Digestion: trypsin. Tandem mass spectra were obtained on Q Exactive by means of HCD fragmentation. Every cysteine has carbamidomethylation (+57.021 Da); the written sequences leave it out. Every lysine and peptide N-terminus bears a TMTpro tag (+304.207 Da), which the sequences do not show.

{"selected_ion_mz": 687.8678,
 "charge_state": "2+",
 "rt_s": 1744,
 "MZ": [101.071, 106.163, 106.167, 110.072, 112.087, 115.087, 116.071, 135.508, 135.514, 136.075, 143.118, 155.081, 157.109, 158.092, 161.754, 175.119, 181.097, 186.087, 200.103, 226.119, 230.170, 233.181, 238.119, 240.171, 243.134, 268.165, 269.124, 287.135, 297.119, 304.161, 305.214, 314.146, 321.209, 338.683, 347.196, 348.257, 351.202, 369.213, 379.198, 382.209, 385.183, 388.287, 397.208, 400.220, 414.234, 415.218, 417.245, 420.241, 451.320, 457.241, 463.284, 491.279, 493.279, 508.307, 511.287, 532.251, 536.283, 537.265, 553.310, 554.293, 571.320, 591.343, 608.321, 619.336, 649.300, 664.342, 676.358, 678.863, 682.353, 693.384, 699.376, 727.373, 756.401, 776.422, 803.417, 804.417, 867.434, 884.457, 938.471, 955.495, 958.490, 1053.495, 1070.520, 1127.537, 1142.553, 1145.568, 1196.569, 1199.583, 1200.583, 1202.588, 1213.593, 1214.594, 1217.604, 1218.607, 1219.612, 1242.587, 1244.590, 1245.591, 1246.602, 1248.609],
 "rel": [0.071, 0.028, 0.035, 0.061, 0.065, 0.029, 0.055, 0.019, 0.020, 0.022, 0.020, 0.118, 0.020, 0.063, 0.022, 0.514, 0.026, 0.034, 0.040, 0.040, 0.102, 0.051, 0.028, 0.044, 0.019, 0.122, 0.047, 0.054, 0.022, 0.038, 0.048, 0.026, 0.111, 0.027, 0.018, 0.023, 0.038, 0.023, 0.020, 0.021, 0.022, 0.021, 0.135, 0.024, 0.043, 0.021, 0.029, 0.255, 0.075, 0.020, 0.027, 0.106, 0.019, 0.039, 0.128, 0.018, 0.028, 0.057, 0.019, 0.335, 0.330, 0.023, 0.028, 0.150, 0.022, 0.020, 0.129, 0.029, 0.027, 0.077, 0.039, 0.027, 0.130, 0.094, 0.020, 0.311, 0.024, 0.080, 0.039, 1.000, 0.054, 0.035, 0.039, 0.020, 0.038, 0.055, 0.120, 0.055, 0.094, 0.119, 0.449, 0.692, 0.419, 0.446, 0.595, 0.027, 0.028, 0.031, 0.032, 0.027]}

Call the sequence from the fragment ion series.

The precursor at m/z 687.8678, charge 2+, has a neutral mass of 1373.721 Da.

Series: y; read from: C-terminus; start: water plus a proton (19.018):
y1 175.119: +156.101 = R
y2 304.161: +129.042 = E
y3 417.245: +113.084 = L/I
y5 571.320: +154.075 = tentatively G + P, order unknown
y6 699.376: +128.056 = Q
y7 756.401: +57.025 = G
y8 884.457: +128.056 = Q
y9 955.495: +71.038 = A
From the last y ion to the intact peptide (MH+): 419.23 = D with the terminal +304.21

b ladder (N-terminus first), start = proton (1.007):
b1 420.241: +419.234 = D with the terminal +304.21
b2 491.279: +71.038 = A
b3 619.336: +128.057 = Q
b4 676.358: +57.022 = G
b5 804.417: +128.059 = Q
b7 958.490: +154.073 = tentatively G + P, order unknown
MH+ minus water minus the last b ion: 398.23 = an unread stretch

Together the steps give DAQGQ<154.073>LER, with each open stretch written as its mass. Read L as L or I.

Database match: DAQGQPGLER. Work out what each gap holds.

154.073: PG, 154.074 by calculation
Its calculated mass is 1373.722 Da, and the precursor gives 1373.721.

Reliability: 99%
Ion assignments: 101.071 -> immonium Q, 112.087 -> immonium R-NH3, 155.081 -> int(PG), 157.109 -> y1-H2O, 158.092 -> y1-NH3, 175.119 -> y1, 186.087 -> int(QG), 200.103 -> int(AQ), 226.119 -> int(QP), 243.134 -> int(LE), 268.165 -> int(PGL), 287.135 -> y2-NH3, 304.161 -> y2, 305.214 -> cleaved tag, 314.146 -> int(QGQ), 385.183 -> int(AQGQ), 397.208 -> int(PGLE), 400.220 -> y3-NH3, 417.245 -> y3, 420.241 -> b1, 457.241 -> y4-NH3, 463.284 -> a2, 491.279 -> b2, 553.310 -> y5-H2O, 554.293 -> y5-NH3, 571.320 -> y5, 591.343 -> a3, 619.336 -> b3, 676.358 -> b4, 678.863 -> precursor-H2O^2, 682.353 -> y6-NH3, 699.376 -> y6, 756.401 -> y7, 776.422 -> a5, 804.417 -> b5, 867.434 -> y8-NH3, 884.457 -> y8, 938.471 -> y9-NH3, 955.495 -> y9, 958.490 -> b7